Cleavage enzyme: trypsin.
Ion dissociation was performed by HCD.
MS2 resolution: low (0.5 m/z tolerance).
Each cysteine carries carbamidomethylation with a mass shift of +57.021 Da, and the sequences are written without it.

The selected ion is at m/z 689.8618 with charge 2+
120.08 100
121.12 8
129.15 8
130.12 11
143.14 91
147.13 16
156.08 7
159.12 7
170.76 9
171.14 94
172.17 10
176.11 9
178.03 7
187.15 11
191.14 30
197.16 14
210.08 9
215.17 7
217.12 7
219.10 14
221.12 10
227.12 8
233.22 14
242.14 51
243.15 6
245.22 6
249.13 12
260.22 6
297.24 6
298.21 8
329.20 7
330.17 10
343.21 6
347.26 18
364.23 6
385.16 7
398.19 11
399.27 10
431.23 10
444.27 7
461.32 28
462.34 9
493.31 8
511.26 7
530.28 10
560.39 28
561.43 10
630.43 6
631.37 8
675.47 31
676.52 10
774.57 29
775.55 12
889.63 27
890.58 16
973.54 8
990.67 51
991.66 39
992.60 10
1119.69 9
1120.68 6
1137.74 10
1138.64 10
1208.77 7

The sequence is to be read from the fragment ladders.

Neutral precursor mass: 1377.709 Da, from m/z 689.8618 at charge 2+.

y-ion series, C-terminus onward, starting at 19.018 (water plus a proton):
y1 147.13: +128.11 = K/Q
y2 260.22: +113.09 = L/I
y3 347.26: +87.04 = S
y4 461.32: +114.06 = N
y5 560.39: +99.07 = V
y6 675.47: +115.08 = D
y7 774.57: +99.10 = V
y8 889.63: +115.06 = D
y9 990.67: +101.04 = T
y10 1137.74: +147.07 = F
y11 1208.77: +71.03 = A
MH+ minus the last y ion: 169.95 = possibly A + V, or G + L/I

The b ladder begins at 1.007 (a proton) and is read from the N-terminus:
b2 171.14: +170.13 = possibly A + V, or G + L/I
b3 242.14: +71.00 = A

Partial sequence: [170.13]AFTDVDVNSL(K/Q). L stands for leucine or isoleucine, which have the same mass.

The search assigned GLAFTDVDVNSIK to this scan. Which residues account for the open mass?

- GL: calculated 170.106, observed 170.13
Total: 1377.714 Da calculated, 1377.709 Da from the precursor.

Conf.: confident
Ion assignments: 120.08 -> imm F | 129.15 -> y(1)-H2O | 130.12 -> y(1)-NH3 | 143.14 -> a(2) | 147.13 -> y(1) | 171.14 -> b(2) | 242.14 -> b(3) | 260.22 -> y(2) | 347.26 -> y(3) | 444.27 -> y(4)-NH3 | 461.32 -> y(4) | 560.39 -> y(5) | 561.43 -> y(5) isotope | 675.47 -> y(6) | 676.52 -> y(6) isotope | 774.57 -> y(7) | 775.55 -> y(7) isotope | 889.63 -> y(8) | 890.58 -> y(8) isotope | 973.54 -> y(9)-NH3 | 990.67 -> y(9) | 991.66 -> y(9) isotope | 1119.69 -> b(11) or y(10)-H2O | 1137.74 -> y(10) | 1208.77 -> y(11)